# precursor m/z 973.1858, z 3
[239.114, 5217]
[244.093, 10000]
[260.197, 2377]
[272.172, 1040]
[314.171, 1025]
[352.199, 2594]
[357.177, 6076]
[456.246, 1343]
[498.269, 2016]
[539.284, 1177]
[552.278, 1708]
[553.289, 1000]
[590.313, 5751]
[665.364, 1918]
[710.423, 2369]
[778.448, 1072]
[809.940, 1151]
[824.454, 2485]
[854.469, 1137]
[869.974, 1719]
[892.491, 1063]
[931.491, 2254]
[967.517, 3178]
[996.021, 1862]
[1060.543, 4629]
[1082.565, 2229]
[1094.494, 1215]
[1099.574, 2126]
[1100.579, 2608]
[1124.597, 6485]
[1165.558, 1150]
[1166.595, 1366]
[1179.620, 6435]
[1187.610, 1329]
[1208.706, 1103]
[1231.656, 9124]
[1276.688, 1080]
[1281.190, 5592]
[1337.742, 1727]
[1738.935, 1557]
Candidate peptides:
* DQIVTLKEEVDRLAQPPSGYGIFVSR (90%)
Monoisotopic mass: 2916.5345 Da; Precursor mass error: +0.4 ppm; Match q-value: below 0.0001; Protein: Proteasome-associated ATPase (arc, Q0RLU1); Species: Frankia alni; Stretches of unproven order: D1-Q2, T5-L6, E9-D11, R12-Q15, P17-R26
Fragment ions: 1082.565 = y10; 1179.620 = y11; 590.313 = y11++; 824.454 = y15++; 996.021 = y18++; 1060.543 = y19++; 1124.597 = y20++; 1231.656 = y22++; 1281.190 = y23++; 854.469 = y23+++; 1337.742 = y24++; 244.093 = b2; 357.177 = b3; 456.246 = b4; 1738.935 = b15; 869.974 = b15++; 539.284 = b5-H2O; 967.517 = precursor-NH3+++

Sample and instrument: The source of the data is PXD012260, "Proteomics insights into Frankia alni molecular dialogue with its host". In terms of species, the sample is from Frankia alni ACN14a. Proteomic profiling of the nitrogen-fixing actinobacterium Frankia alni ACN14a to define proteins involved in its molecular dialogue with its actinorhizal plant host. Proteolytic enzyme: trypsin. Acquisition was done on Q Exactive.